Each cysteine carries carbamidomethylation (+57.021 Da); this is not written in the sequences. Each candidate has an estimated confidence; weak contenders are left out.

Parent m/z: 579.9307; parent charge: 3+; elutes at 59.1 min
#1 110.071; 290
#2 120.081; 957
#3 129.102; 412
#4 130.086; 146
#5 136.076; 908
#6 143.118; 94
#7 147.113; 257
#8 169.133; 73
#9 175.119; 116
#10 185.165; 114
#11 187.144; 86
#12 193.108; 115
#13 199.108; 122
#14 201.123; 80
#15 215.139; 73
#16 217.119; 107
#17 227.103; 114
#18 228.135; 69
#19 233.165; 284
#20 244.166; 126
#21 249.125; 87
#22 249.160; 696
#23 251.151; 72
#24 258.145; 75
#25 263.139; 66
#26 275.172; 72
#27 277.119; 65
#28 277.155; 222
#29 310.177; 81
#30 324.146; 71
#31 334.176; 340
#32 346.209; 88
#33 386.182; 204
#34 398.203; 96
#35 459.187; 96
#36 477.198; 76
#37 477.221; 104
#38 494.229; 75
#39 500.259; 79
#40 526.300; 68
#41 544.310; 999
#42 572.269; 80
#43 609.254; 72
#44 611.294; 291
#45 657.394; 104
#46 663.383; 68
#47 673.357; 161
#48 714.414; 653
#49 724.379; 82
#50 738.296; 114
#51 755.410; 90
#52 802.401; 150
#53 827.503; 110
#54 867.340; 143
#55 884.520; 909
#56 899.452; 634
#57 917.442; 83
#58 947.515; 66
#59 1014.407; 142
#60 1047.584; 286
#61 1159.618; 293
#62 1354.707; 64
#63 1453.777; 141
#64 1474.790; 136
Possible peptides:
  HTFPQIFEEDSEMK - almost certain
Mods: none; Elemental formula: C77H112N18O26S; Calculated monoisotopic mass: 1736.7716 Da; Error: -0.8 ppm; Intensity explained: 25%; Bonds covered: 8 of 13; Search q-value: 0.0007; Measured neutral mass: 1736.770 Da
Annotation: 120.08 imm. F, 129.10 y1-H2O, 611.29 b5, 110.07 imm. H, 147.11 y1, 386.18 b3, 130.09 y1-NH3, 867.34 y7, 1014.41 y8, 738.30 y6, 724.38 b6, 477.20 y4-NH3, 494.23 y4, 609.25 y5

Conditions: The protease here was trypsin. Analysis was carried out on Orbitrap Exploris 480.